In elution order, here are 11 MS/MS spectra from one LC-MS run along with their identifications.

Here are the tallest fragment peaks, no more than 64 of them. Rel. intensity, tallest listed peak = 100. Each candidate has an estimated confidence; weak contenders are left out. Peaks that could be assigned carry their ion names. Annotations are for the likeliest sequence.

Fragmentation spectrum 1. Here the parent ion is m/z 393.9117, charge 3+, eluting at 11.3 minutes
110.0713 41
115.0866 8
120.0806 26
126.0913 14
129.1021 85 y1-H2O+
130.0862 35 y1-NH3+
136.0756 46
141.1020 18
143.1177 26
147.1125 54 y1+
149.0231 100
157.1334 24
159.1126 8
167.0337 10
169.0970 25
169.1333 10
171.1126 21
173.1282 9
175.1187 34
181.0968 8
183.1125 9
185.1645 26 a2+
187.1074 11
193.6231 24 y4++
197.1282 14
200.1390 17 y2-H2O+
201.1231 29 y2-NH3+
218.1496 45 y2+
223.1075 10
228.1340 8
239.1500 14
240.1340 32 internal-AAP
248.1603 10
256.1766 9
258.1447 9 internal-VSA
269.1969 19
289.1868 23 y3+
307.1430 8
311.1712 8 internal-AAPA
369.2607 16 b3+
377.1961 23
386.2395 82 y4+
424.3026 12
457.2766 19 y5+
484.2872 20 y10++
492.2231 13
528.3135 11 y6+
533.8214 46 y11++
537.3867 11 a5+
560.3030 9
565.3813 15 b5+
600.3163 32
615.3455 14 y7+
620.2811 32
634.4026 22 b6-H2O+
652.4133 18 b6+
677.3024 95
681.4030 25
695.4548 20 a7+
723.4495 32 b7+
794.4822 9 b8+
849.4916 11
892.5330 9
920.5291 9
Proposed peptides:
#1 IVRPVSAAPAAK (confidence 0.99)
Bonds covered: 10 of 11

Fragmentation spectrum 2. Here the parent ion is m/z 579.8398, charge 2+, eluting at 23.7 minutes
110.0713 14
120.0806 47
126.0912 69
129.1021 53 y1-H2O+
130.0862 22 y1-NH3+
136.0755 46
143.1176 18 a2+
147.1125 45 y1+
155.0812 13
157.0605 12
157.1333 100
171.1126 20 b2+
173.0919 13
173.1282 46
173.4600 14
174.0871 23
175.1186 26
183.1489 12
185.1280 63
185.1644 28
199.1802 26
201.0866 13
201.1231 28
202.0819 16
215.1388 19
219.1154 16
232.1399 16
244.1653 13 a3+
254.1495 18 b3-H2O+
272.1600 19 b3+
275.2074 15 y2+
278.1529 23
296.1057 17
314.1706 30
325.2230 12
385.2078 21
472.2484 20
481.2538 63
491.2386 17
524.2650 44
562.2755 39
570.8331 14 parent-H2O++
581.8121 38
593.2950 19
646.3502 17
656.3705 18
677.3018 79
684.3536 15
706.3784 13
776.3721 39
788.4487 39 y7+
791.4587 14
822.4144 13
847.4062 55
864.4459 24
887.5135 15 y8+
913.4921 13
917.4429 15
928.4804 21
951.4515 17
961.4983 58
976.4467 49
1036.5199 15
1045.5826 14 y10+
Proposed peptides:
#1 LGTVDLDAVKK (confidence 0.90)
Bonds covered: 6 of 10
Probably mixed in: ALEAVDAC[Carbamidomethyl]VGR, charge 2, m/z 580.79; its peaks: 175.1186 is y1+, 185.1280 is b2+, 232.1399 is y2+, 314.1706 is b3+, 385.2078 is b4+, 491.2386 is y4+, 562.2755 is y5+, 677.3018 is y6+, 776.3721 is y7+, 847.4062 is y8+, 976.4467 is y9+

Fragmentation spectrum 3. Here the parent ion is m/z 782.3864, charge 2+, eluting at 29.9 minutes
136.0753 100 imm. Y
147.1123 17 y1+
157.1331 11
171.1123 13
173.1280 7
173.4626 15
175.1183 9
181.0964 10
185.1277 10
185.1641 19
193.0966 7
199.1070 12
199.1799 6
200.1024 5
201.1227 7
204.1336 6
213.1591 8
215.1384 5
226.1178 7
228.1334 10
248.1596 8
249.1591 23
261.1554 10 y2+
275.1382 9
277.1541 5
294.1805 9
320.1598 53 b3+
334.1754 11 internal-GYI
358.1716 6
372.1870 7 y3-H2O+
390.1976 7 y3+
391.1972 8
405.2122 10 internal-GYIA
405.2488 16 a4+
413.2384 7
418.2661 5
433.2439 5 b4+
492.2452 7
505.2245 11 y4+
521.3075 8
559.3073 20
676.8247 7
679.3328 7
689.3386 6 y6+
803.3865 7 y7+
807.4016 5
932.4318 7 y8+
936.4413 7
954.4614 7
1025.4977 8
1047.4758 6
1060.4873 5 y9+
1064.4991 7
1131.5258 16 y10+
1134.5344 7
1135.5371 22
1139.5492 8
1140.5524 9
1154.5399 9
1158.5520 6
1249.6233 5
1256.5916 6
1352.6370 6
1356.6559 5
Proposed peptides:
#1 VGYIAQENALDENK (confidence 0.99)
Bonds covered: 10 of 13

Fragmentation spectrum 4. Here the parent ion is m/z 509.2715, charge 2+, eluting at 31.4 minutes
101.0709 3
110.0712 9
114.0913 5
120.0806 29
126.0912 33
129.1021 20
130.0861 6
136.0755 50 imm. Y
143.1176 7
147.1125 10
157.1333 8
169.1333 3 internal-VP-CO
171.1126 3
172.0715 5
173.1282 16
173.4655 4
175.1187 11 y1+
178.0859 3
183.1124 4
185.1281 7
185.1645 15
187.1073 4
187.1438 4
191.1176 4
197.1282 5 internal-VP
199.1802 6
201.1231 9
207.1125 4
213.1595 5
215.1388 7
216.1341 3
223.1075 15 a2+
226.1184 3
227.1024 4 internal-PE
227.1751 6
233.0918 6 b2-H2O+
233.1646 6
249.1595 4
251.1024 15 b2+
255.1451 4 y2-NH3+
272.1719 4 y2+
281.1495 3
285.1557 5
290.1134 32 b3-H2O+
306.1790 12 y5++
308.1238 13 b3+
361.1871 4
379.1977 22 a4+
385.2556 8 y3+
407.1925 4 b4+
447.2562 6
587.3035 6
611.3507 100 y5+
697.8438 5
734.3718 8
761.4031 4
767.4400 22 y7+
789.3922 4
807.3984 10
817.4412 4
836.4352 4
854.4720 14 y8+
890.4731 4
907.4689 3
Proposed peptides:
#1 YSGVPELPR (confidence 0.99)
Bonds covered: 7 of 8

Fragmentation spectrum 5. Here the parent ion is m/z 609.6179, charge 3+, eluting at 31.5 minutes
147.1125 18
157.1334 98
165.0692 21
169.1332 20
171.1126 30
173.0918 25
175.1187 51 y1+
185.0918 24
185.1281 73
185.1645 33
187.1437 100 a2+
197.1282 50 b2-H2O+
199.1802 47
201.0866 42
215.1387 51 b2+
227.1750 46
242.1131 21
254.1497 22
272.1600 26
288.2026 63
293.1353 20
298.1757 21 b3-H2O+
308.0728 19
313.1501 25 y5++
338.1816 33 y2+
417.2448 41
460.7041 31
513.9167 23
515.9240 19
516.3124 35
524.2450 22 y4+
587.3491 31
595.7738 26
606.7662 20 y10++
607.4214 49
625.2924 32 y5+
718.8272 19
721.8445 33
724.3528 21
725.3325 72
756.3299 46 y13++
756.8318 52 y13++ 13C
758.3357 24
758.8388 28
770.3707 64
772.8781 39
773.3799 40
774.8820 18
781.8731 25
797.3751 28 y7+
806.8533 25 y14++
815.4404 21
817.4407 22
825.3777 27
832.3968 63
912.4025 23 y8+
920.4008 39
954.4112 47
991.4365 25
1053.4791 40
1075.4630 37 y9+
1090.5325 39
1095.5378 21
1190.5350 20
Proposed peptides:
#1 LTTPAMHYDATTGEYR (confidence 0.99)
Bonds covered: 10 of 15

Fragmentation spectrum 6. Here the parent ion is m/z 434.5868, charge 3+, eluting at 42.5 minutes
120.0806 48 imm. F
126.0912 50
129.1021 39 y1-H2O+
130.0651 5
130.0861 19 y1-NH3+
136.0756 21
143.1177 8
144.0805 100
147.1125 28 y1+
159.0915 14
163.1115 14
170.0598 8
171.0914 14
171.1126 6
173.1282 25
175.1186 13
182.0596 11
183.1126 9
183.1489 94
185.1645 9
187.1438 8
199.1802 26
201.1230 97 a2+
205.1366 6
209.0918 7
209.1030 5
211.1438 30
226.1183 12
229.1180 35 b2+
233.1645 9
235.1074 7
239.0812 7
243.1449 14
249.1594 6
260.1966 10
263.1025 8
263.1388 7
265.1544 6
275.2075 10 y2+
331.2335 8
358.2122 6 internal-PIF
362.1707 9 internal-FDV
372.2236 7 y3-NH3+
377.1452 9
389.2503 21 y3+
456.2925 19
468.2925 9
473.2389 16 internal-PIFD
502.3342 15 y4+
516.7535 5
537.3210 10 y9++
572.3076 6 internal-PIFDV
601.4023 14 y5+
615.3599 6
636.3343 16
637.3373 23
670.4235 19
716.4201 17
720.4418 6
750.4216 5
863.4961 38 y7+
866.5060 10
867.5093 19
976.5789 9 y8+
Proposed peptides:
#1 VEPIFDVINKK (confidence 0.99)
Bonds covered: 8 of 10

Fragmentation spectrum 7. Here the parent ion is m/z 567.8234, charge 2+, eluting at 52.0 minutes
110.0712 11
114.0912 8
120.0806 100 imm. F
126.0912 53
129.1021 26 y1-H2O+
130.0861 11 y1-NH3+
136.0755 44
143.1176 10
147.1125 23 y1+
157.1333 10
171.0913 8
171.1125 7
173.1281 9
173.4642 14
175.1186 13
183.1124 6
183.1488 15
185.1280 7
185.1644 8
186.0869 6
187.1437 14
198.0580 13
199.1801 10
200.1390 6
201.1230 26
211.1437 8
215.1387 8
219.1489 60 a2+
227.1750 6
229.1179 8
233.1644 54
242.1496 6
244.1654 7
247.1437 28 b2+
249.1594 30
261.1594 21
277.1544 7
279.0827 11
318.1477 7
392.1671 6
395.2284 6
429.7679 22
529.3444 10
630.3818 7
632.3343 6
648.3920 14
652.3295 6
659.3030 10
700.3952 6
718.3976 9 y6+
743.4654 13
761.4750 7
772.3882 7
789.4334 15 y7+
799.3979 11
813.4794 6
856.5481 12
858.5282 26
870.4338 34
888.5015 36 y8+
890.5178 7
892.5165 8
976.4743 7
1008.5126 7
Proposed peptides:
#1 FVVATDLLEK (confidence 0.90)
Bonds covered: 4 of 9

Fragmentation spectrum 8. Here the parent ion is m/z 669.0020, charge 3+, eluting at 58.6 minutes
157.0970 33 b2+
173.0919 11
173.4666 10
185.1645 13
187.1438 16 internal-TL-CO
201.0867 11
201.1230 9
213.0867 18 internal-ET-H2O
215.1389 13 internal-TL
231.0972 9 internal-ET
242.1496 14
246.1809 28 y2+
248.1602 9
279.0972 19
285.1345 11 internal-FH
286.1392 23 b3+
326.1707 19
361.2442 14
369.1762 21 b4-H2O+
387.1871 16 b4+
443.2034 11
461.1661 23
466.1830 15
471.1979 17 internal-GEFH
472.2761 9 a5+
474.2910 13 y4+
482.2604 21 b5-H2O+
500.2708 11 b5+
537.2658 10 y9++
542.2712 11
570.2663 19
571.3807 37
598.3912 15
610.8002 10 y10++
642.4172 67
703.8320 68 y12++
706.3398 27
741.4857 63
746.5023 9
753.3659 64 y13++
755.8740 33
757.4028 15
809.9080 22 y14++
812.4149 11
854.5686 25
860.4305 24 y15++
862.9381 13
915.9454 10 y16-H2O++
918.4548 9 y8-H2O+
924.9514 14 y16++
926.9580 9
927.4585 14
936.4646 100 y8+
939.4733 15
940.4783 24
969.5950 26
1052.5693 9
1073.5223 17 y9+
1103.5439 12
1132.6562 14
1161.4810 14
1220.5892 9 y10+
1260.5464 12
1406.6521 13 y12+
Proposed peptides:
#1 GVETLVGEFHPYSDEVVK (confidence 0.99)
Bonds covered: 10 of 17

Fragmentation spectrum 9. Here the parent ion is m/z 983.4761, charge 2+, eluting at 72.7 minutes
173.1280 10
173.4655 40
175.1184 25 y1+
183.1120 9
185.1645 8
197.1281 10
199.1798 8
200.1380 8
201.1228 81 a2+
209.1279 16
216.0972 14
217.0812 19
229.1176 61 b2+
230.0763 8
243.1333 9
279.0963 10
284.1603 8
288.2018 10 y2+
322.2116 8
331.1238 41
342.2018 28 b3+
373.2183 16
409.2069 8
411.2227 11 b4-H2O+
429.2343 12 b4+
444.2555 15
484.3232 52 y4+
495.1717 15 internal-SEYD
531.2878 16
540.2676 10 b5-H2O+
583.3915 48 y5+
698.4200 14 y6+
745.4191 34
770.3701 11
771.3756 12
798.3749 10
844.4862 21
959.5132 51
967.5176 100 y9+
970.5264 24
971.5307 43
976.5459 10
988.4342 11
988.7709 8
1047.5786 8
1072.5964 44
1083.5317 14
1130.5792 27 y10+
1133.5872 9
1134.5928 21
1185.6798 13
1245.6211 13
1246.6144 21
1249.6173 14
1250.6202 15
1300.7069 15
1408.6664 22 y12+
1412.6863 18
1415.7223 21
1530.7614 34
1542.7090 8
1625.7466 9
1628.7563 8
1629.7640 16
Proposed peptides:
#1 DLLSEYDYPGDDVPVIR (confidence 0.99)
Bonds covered: 11 of 16

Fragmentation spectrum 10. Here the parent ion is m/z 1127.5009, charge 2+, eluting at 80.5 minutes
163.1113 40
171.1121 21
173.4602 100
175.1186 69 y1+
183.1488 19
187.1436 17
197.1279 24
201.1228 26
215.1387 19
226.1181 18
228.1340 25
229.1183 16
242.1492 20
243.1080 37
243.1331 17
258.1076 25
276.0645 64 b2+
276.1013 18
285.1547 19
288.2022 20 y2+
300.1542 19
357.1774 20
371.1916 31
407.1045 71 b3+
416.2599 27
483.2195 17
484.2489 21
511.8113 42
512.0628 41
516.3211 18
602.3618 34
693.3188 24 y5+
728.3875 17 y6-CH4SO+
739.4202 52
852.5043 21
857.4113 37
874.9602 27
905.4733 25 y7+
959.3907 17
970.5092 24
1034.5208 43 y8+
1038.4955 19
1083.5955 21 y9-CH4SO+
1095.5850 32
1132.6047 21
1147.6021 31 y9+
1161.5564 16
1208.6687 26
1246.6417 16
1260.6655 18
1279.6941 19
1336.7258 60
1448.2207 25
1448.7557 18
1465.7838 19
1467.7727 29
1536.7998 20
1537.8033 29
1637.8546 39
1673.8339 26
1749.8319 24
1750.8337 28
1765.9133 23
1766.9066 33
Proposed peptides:
#1 C[Carbamidomethyl]DMVDDEELLELVEM[Oxidation]EIR (confidence 0.99)
Bonds covered: 8 of 17

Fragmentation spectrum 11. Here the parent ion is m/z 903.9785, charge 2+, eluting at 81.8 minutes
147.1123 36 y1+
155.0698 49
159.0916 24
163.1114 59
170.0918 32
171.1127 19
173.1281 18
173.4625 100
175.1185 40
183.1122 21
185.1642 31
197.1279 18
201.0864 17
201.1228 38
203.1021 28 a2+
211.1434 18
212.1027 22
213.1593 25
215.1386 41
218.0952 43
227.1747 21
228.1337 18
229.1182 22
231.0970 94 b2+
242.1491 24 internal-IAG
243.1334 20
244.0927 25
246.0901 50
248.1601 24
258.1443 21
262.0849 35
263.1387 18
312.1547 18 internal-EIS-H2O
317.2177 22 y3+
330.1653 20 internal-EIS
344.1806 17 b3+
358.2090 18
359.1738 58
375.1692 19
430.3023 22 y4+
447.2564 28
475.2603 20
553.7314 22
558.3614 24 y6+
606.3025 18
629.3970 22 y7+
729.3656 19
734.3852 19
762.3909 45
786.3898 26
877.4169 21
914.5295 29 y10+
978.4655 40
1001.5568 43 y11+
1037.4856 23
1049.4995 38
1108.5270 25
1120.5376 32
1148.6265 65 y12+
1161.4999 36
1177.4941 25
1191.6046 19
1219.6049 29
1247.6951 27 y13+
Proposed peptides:
#1 TEISEVFSGDIAGAIGLK (confidence 0.99)
Bonds covered: 11 of 17

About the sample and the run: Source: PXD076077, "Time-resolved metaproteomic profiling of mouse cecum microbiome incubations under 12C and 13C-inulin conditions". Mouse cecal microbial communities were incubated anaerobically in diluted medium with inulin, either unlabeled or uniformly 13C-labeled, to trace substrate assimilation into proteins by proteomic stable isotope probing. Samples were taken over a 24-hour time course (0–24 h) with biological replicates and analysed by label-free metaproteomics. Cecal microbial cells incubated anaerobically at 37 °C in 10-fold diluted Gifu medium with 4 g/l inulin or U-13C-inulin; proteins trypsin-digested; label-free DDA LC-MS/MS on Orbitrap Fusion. Enzyme: trypsin. Precursors were fragmented using HCD; instrument: Orbitrap Fusion.